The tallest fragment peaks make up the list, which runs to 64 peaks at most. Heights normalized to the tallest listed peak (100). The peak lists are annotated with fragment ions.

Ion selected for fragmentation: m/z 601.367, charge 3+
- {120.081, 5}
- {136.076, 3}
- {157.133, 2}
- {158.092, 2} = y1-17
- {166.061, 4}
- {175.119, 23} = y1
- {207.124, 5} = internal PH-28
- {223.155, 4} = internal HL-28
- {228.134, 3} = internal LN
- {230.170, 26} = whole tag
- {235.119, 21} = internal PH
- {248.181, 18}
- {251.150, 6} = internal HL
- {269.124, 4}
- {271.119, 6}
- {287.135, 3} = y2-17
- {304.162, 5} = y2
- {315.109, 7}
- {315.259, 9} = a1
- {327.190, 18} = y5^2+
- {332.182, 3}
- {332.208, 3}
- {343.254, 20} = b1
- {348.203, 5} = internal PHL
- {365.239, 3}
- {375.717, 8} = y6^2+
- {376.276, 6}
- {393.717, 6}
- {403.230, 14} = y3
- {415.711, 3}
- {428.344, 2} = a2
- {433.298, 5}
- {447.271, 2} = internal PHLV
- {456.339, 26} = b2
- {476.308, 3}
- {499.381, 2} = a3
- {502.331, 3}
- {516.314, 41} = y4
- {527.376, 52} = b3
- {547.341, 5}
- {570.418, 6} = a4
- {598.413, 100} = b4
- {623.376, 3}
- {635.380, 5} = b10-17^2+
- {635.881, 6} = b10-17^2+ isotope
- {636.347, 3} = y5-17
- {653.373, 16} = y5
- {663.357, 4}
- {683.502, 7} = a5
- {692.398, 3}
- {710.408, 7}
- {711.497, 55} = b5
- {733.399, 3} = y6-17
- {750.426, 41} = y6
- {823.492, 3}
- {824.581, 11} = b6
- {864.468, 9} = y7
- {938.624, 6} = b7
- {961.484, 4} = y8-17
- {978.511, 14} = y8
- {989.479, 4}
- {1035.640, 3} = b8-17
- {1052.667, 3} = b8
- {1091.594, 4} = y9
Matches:
  [+229.1629]-LLAALLNNPHLVER (firm, 99%)
Chemical formula: C79[13C]4H141N22[15N]O21
Calculated monoisotopic mass: 1801.0777 Da
From protein: RCG63619 (Ncbp2as2, A6IRV0)
Residues: 6-19
Species: Rattus norvegicus

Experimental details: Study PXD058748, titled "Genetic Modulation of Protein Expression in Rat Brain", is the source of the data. The sample was prepared from Rattus norvegicus. Sample details: material: whole brain. For digestion, trypsin was used. Run on Orbitrap Fusion, fragmented with HCD.